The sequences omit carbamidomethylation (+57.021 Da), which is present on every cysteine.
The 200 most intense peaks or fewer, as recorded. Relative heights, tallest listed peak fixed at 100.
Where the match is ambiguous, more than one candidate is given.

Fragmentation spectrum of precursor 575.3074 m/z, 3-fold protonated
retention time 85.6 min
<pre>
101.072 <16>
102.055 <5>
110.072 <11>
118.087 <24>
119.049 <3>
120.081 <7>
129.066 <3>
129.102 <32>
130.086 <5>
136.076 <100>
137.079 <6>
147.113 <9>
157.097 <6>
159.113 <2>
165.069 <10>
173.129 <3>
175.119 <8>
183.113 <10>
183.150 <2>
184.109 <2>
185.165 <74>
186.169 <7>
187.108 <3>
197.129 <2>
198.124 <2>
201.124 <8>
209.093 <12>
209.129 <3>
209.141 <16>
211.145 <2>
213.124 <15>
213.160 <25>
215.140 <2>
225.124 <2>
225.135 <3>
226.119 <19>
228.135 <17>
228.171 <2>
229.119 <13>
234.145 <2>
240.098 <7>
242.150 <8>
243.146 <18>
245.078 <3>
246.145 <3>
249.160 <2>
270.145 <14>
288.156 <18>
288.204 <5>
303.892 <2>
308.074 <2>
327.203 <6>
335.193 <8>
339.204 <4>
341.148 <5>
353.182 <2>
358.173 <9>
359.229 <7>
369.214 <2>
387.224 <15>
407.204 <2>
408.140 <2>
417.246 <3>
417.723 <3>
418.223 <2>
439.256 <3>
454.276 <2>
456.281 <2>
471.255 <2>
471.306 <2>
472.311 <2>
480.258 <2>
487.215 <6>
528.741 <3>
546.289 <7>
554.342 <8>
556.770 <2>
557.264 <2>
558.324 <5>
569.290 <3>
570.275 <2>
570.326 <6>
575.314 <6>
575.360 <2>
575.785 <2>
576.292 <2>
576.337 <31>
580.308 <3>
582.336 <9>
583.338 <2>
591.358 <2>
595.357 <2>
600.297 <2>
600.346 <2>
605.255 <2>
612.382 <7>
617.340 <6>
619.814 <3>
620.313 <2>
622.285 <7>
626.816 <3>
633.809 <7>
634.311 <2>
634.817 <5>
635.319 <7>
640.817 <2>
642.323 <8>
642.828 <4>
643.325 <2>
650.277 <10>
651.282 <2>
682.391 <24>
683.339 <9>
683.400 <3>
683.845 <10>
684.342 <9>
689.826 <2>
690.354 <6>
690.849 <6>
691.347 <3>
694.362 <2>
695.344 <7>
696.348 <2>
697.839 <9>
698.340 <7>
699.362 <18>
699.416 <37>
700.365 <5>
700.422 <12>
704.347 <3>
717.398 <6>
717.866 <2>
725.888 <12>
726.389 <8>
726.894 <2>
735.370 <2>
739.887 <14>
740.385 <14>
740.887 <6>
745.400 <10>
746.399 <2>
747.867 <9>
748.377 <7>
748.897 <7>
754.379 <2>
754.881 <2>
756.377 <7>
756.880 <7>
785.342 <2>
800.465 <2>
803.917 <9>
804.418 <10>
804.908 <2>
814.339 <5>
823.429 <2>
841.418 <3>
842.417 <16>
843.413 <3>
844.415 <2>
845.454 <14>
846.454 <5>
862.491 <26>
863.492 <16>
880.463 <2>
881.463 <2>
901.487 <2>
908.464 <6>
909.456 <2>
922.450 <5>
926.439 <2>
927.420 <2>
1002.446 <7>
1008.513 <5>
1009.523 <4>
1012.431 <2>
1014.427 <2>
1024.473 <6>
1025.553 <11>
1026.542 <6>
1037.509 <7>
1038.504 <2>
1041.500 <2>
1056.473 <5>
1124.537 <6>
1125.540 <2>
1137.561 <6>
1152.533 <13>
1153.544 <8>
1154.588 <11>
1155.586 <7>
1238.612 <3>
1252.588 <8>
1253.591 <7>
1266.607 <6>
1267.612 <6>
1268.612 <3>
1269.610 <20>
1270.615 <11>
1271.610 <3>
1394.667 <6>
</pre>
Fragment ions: 118.09 -> y1; 246.15 -> y2; 359.23 -> y3; 456.28 -> y4; 612.38 -> y5; 699.42 -> y6; 1154.59 -> y9; 1269.61 -> y10; 756.38 -> y12^2; 213.16 -> b2; 327.20 -> b3; 570.33 -> b5; 699.36 -> b6; 556.77 -> b9^2; 683.34 -> b11^2; 739.89 -> b12^2; 803.92 -> b13^2; 228.14 -> y2-H2O; 229.12 -> y2-NH3; 439.26 -> y4-NH3; 595.36 -> y5-NH3; 682.39 -> y6-NH3; 845.45 -> y7-NH3; 1008.51 -> y8-NH3; 1137.56 -> y9-NH3; 1252.59 -> y10-NH3; 690.35 -> y11-H2O^2; 690.85 -> y11-NH3^2; 747.87 -> y12-NH3^2; 185.17 -> a2; 183.15 -> PL-CO internal; 211.15 -> PL internal; 242.15 -> LQ internal; 243.15 -> NK internal; 245.08 -> DE internal; 339.20 -> PLQ internal; 358.17 -> NKD internal; 407.20 -> YSR internal; 408.14 -> DEY internal; 454.28 -> SRPL internal; 471.26 -> INKD internal; 487.22 -> NKDE internal; 101.07 -> imm. Q; 102.06 -> imm. E; 136.08 -> imm. Y; 137.08 -> imm. Y M+1; 186.17 -> a2 M+1; 683.40 -> y6-NH3 M+1; 683.85 -> b11^2 M+1; 684.34 -> b11^2 M+2; 691.35 -> y11-NH3^2 M+1; 700.37 -> b6 M+1; 700.42 -> y6 M+1; 740.39 -> b12^2 M+1; 740.89 -> b12^2 M+2; 756.88 -> y12^2 M+1; 804.42 -> b13^2 M+1; 846.45 -> y7-NH3 M+1; 1009.52 -> y8-NH3 M+1; 1155.59 -> y9 M+1; 1253.59 -> y10-NH3 M+1; 1270.62 -> y10 M+1; 1271.61 -> y10 M+2
Likeliest peptide: VINKDEYYSRPLQV
Probability correct: 99%
PTMs: none | Elemental formula: C78H122N20O24 | Monoisotopic mass: 1722.8941 Da | Error: +3.6 ppm | Intensity explained: 48% | Source protein: Cystatin-D (CST5, P28325) | Stretches of unproven order: V1-I2

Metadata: Species sampled: Homo sapiens. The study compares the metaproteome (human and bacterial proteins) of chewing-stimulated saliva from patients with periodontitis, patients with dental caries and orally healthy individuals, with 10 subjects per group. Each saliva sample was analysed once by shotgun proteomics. The sample: material: stimulated saliva; extract: LysC and trypsin digest; method: nano-LC C18 reversed phase, Q Exactive HF, top12 DDA HCD. How were the ions fragmented? By HCD.